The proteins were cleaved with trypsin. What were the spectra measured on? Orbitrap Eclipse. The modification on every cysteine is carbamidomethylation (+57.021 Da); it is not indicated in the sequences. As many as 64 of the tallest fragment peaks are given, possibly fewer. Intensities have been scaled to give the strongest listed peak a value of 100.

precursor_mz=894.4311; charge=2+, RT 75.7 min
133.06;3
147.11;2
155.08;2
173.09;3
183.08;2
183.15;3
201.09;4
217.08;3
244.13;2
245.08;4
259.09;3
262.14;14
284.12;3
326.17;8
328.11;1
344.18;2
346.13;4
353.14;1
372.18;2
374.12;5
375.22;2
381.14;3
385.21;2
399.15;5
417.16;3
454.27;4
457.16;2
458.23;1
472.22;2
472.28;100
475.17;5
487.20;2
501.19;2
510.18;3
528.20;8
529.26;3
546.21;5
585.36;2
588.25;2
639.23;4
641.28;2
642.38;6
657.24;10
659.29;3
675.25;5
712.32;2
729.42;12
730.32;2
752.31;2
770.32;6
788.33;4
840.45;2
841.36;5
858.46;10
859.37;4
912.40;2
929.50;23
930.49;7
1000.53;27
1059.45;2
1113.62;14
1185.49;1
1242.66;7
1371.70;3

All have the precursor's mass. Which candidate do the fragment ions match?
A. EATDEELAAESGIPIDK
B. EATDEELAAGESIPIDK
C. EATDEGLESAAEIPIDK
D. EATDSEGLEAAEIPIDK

Chosen: A (EATDEELAAESGIPIDK). The b and y ions that match come to 20 for A, 17 for B, 10 for C and 8 for D.

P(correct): 0.99
Peak annotations:
147.11 y1
262.14 y2
375.22 y3
472.28 y4
585.36 y5
642.38 y6
729.42 y7
858.46 y8
929.50 y9
1000.53 y10
1113.62 y11
1242.66 y12
1371.70 y13
201.09 b2
417.16 b4
546.21 b5
675.25 b6
788.33 b7
859.37 b8
1059.45 b10
244.13 y2-18
454.27 y4-18
840.45 y8-18
183.08 b2-18
284.12 b3-18
399.15 b4-18
528.20 b5-18
657.24 b6-18
770.32 b7-18
841.36 b8-18
912.40 b9-18
1185.49 b12-18
173.09 a2
217.08 internal TD
245.08 internal DE
259.09 internal EE
326.17 internal PID
328.11 internal TDE-18
346.13 internal TDE
372.18 internal EEL
374.12 internal DEE
385.21 internal ELAA
475.17 internal TDEE
487.20 internal DEEL